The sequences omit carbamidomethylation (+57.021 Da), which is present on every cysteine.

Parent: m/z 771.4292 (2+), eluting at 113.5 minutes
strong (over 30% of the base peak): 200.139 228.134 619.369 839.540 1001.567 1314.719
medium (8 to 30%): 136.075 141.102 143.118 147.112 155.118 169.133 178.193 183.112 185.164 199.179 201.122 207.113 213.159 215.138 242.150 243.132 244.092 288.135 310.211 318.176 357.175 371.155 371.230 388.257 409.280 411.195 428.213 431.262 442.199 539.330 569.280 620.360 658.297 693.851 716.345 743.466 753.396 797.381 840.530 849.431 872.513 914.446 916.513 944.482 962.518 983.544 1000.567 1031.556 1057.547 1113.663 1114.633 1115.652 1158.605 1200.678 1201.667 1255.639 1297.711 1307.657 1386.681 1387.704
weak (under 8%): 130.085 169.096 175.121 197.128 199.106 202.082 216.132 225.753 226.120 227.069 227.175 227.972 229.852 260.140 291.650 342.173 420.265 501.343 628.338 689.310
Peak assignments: 200.139 = a2; 1314.719 = y11; 228.134 = b2; 1000.567 = y8; 872.513 = y7; 1200.678 = y10; 1113.663 = y9; 983.544 = y8-NH3; 388.257 = y3; 147.112 = y1; 743.466 = y6; 371.230 = y3-NH3; 1297.711 = y11-NH3; 411.195 = b4-H2O; 342.173 = b3; 501.343 = y4; 130.085 = y1-NH3
First choice: NINSLQEELLQLK [99%]
Chemical formula: C67H116N18O23; Precursor mass error: -1.4 ppm; Matched intensity: 26%; Backbone bonds with an ion: 9 of 12; Source protein: GRIP and coiled-coil domain-containing protein 2 (GCC2, Q8IWJ2); Residues: 233-245; Residues the ladder does not order: N1-I2, E8-L9, Q11-L12

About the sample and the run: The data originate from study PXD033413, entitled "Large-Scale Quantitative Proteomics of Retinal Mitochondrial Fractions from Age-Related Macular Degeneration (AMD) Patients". Sampled organism(s): Homo sapiens. Label-free quantitative proteomics of organelle (mitochondria)-enriched fractions of retinal pigment epithelium from human donor eyes, comparing donors without AMD (Minnesota Grading System stage 1) with donors with early AMD (stage 2). The aim is to find dysregulation of the RPE mitochondrial proteome during the transition from healthy aging to early AMD. The sample: material: retinal pigment epithelium, organelle-enriched fraction; clinical group: no AMD (Minnesota Grading System stage 1). The peptides result from digestion with trypsin. Instrument used: Orbitrap Fusion Lumos.